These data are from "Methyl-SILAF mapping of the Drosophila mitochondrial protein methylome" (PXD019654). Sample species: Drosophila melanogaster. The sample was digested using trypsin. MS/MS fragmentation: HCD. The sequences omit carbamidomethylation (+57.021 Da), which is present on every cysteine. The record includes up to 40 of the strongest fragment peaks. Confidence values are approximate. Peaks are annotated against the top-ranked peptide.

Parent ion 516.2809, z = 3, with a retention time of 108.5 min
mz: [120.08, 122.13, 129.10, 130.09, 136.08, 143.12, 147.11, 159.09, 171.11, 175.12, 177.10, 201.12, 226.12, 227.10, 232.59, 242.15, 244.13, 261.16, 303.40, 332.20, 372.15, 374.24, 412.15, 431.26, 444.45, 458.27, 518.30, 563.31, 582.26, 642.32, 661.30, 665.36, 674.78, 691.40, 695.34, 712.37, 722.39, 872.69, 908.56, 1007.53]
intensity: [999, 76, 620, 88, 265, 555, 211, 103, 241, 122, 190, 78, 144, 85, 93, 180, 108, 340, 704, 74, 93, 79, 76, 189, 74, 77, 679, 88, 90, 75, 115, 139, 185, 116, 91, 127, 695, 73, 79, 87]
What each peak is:
120.08 F immonium
129.10 y1-H2O
130.09 y1-NH3
143.12 a2
147.11 y1
171.11 b2
242.15 IQ internal
244.13 y2-NH3
261.16 y2
372.15 QQD internal
374.24 y3
431.26 y4
518.30 y5
665.36 y6
695.34 b7-NH3
712.37 b7
722.39 y7
Peptide call: GIIQQDGLGFSGLNK, probability 99%
Calculated monoisotopic mass: 1545.8151 Da | Matched intensity: 64% | Observed mass: 1545.821 Da | Order not fixed by the main ion series: G1-I2, I3-G7